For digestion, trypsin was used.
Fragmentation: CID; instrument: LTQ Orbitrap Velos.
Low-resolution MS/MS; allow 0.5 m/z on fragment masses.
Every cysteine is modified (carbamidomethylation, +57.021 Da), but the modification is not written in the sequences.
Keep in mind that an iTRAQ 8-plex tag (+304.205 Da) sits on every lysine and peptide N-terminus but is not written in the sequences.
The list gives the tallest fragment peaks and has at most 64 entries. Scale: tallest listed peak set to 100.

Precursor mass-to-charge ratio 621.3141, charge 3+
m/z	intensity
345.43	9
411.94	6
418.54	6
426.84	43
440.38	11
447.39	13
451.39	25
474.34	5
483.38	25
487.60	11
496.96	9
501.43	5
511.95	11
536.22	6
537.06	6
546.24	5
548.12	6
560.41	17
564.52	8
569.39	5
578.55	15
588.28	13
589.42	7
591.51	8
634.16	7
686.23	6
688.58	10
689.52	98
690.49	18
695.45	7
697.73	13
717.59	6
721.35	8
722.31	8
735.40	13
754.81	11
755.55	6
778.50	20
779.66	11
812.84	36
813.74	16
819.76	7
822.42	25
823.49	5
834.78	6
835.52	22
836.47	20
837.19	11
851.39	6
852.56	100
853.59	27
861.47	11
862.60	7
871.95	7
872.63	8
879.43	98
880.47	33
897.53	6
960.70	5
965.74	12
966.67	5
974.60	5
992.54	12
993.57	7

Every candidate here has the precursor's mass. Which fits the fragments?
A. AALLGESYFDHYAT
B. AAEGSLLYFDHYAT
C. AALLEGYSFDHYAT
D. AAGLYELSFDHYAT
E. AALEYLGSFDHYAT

Answer: E
The matched b and y ions number 5 for A, 4 for B, 5 for C, 4 for D and 9 for E.

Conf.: secure, 99%
Assignments: 426.84: b5^2+, 440.38: y8-18^2+, 447.39: b2, 496.96: y9-18^2+, 511.95: b7^2+, 560.41: b3, 578.55: y10-18^2+, 588.28: y5-18, 589.42: y5-18 isotope, 689.52: b4, 690.49: b4 isotope, 735.40: y6-18, 822.42: y7-18, 823.49: y7-18 isotope, 852.56: b5, 853.59: b5 isotope, 871.95: b13^2+, 897.53: y8, 965.74: b6, 966.67: b6 isotope, 992.54: y9-18, 993.57: y9-18 isotope